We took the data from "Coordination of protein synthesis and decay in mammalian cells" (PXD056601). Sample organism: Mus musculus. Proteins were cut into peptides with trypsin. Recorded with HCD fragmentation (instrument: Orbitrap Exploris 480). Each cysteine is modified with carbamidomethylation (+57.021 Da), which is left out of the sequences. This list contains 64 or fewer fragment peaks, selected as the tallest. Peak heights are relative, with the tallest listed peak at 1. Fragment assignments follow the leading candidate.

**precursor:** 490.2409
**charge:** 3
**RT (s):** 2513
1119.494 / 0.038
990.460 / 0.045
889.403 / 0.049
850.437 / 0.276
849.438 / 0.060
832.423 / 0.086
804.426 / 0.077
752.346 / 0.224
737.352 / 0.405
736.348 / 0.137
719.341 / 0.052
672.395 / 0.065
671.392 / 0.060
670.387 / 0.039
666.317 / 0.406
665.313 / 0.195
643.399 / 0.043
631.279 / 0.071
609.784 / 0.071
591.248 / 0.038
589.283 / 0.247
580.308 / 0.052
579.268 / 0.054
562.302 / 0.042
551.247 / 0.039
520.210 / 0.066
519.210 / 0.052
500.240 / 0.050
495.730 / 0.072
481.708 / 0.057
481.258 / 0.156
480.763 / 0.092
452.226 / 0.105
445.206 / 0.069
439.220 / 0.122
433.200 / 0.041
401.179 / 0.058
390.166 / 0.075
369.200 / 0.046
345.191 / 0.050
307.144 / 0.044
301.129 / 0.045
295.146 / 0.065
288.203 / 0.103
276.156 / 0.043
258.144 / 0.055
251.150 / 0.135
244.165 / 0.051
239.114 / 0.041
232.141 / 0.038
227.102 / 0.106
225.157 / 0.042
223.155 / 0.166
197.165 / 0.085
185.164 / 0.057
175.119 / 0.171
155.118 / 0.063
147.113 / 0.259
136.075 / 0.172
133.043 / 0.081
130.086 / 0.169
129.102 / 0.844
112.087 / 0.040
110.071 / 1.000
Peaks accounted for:
- 175.119: y1 +R
- 452.226: y3 +NY
- 589.283: y4 +H
- 295.146: y4^2
- 752.346: y5 +Y
- 889.403: y6 +H
- 445.206: y6^2
- 990.460: y7 +T
- 495.730: y7^2
- 1119.494: y8 +E
- 609.784: y9^2 +V
- 251.150: b2 +HL
- 580.308: b5 +VET
- 551.247: y8-H2O^2
- 562.302: b5-H2O
- 500.240: b8-H2O^2
- 223.155: a2
- 239.114: int(TH)
- 301.129: int(HY)
- 110.071: immonium H
- 112.087: immonium R-NH3
- 136.075: immonium Y
Proposed sequence: HLVETHYHNYR
Match confidence: 99%
Runners-up: n/a
Mods: none | Calculated mass: 1467.7007 Da | Precursor error: +0.1 ppm | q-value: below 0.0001 | Protein match: Ribonuclease P protein subunit p40 (Rpp40, Q8R1F9) | Protein positions: 31-41 | Protein's organism: Mus musculus | Stretches of unproven order: H1-L2, N9-Y10